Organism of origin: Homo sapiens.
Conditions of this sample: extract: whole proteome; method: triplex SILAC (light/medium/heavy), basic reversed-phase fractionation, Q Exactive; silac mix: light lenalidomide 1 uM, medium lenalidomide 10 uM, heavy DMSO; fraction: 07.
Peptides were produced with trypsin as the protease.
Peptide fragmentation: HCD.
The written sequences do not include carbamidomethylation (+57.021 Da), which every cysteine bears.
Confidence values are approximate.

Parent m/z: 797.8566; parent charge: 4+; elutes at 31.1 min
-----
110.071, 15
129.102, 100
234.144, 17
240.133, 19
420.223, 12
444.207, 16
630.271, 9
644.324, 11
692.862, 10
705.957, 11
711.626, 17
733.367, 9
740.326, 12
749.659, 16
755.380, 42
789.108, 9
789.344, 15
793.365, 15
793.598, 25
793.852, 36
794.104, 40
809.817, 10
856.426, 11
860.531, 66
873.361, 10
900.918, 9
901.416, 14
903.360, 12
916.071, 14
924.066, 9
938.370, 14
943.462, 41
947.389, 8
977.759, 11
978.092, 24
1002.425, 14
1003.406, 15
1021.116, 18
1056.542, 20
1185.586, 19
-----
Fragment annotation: 234.144 y2 +SK | 420.223 y3 +W | 755.380 y6 +PTH | 856.426 y7 +T | 943.462 y8 +S | 1056.542 y9 +I | 1185.586 y10 +E | 692.862 y12++ +AK | 900.918 y16++ | 977.759 y26+++ | 444.207 b4 | 630.271 b6 +GE | 873.361 b8 +QD | 809.817 b14++ | 938.370 b17++ +GEA | 711.626 b19+++ +KE | 129.102 y1-H2O | 240.133 b2-H2O | 793.598 p-NH3++++ | 110.071 imm. H | 793.852 p-NH3++++ M+1 | 794.104 p-NH3++++ M+2 | 901.416 y16++ M+1 | 978.092 y26+++ M+1
Leading candidate: KEADGEQDEEEKDDGEAKEISTPTHWSK - secure, 99%
PTMs: none
Calculated mass: 3187.4065 Da
Matched intensity: 68%
Order not shown by the fragments: K1-E2, A3-D4, G5-E6, Q7-D8, E9-K12, G15-E16, P23-H25, S27-K28